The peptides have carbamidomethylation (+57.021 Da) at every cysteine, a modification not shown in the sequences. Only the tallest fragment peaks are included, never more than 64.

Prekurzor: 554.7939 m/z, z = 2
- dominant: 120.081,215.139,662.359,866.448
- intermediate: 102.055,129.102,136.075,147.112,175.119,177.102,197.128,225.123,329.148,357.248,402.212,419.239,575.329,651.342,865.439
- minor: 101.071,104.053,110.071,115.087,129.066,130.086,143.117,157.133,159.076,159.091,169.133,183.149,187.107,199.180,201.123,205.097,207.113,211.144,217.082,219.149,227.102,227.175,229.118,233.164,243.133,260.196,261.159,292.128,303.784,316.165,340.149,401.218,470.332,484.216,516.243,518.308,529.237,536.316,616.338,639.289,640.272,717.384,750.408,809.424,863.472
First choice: ELGFSGVPFR
Confidence in the match: near certain, 99%
Alternative assignments: -
Mods: none | Calculated monoisotopic mass: 1107.5713 Da | Bonds covered: 7 of 9 | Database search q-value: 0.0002 | Source protein: FACT complex subunit (LOC116303973, A0A6P8IT75) | Location: 815-824 | Precursor neutral mass: 1107.573 Da | Order not shown by the fragments: E1-L2, P8-F9
Matched peaks: 102.055 a1+; 120.081 imm(F); 169.133 internal VP-CO; 175.119 y1+; 177.102 internal GF-CO; 197.128 internal VP; 205.097 internal GF; 215.139 a2+; 225.123 b2-H2O+; 243.133 b2+; 292.128 internal GFS; 401.218 internal GVPF; 402.212 y3-NH3+; 419.239 y3+; 516.243 b5-H2O+; 518.308 y4+; 575.329 y5+; 662.359 y6+; 809.424 y7+; 866.448 y8+

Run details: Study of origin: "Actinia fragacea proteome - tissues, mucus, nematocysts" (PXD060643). The sample was taken from Actinia fragacea. Sample conditions: material: nematocysts; extract: SDT buffer protein extract, trypsin digest. The proteins had been digested by trypsin. Acquisition was done on Q Exactive HF.